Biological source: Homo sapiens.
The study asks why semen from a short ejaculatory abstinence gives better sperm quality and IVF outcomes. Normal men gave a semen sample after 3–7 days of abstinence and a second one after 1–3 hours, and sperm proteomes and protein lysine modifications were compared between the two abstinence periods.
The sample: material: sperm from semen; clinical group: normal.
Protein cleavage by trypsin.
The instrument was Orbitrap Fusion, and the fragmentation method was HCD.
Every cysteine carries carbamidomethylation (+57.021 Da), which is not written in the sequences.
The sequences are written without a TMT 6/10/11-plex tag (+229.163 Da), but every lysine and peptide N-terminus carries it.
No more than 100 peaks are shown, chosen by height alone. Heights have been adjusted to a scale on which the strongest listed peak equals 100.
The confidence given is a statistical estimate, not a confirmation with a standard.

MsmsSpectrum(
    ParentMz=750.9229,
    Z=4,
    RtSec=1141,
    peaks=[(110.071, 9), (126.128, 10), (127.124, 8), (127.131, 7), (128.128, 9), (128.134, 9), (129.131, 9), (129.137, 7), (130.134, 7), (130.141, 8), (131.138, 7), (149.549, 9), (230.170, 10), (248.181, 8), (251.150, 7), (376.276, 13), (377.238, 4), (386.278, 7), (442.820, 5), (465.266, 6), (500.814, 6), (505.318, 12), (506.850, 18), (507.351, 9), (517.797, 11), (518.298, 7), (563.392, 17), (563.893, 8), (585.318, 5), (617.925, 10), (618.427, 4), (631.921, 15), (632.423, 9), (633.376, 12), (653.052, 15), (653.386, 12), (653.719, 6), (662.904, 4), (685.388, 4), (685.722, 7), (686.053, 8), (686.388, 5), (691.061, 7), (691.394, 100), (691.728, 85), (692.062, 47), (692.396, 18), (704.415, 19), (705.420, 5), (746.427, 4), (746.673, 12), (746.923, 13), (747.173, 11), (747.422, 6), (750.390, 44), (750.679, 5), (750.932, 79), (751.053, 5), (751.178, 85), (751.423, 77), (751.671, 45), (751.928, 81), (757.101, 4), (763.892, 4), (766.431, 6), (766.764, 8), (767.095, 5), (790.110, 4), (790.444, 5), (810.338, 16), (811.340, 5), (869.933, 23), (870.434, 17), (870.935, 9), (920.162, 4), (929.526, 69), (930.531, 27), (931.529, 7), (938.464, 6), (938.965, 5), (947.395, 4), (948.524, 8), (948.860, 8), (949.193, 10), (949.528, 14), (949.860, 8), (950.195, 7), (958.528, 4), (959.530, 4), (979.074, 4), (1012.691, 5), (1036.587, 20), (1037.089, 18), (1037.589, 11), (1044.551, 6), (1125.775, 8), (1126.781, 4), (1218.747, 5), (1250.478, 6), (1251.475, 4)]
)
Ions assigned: {"376.276": "y1 +K", "505.318": "y2 +E", "633.376": "y3 +Q", "704.415": "y4 +A", "929.526": "y6 +PQ", "465.266": "y6++", "1044.551": "y7 +D", "763.892": "y11++", "869.933": "y13++ +PD", "938.464": "y14++ +H", "386.278": "b3++ +KLA", "442.820": "b4++ +L", "1012.691": "b5 +Q", "506.850": "b5++", "1125.775": "b6 +L", "563.392": "b6++", "631.921": "b7++ +H", "979.074": "b13++", "653.052": "b13+++", "1036.587": "b14++ +D", "691.394": "b14+++", "766.431": "b16+++ +PQ", "790.110": "b17+++ +A", "746.427": "precursor-H2O++++", "746.673": "precursor-NH3++++", "251.150": "int(LH)", "110.071": "immonium H", "230.170": "intact tag", "126.128": "tag reporter", "127.124": "tag reporter", "127.131": "tag reporter", "128.128": "tag reporter", "128.134": "tag reporter", "129.131": "tag reporter", "129.137": "tag reporter", "130.134": "tag reporter", "130.141": "tag reporter", "131.138": "tag reporter", "507.351": "b5++ 13C", "563.893": "b6++ 13C", "632.423": "b7++ 13C", "653.386": "b13+++ 13C", "653.719": "b13+++ 13C2", "691.728": "b14+++ 13C", "692.062": "b14+++ 13C2", "692.396": "b14+++ 13C3", "705.420": "y4 13C", "746.923": "precursor-NH3++++ 13C", "747.173": "precursor-NH3++++ 13C2", "747.422": "precursor-NH3++++ 13C3", "766.764": "b16+++ 13C", "767.095": "b16+++ 13C2", "790.444": "b17+++ 13C", "870.434": "y13++ 13C", "870.935": "y13++ 13C2", "930.531": "y6 13C", "931.529": "y6 13C2", "938.965": "y14++ 13C", "1037.089": "b14++ 13C", "1037.589": "b14++ 13C2", "1126.781": "b6 13C"}
Peptide call: KLALQLHPDRNPDDPQAQEK - 99%
Modified residues: only the fixed ones
Elemental formula: C123[13C]12H221N34[15N]3O39
Monoisotopic mass: 2999.6761 Da
Error: -4.5 ppm
Share of listed intensity explained: 58%
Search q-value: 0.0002
Source protein: DnaJ homolog subfamily B member 11 (DNAJB11, Q9UBS4)
Residues: 47-66
Protein's organism: Homo sapiens
Observed mass: 2999.662 Da
Order not shown by the fragments: K1-A3, P8-D9, R10-D13, P15-Q16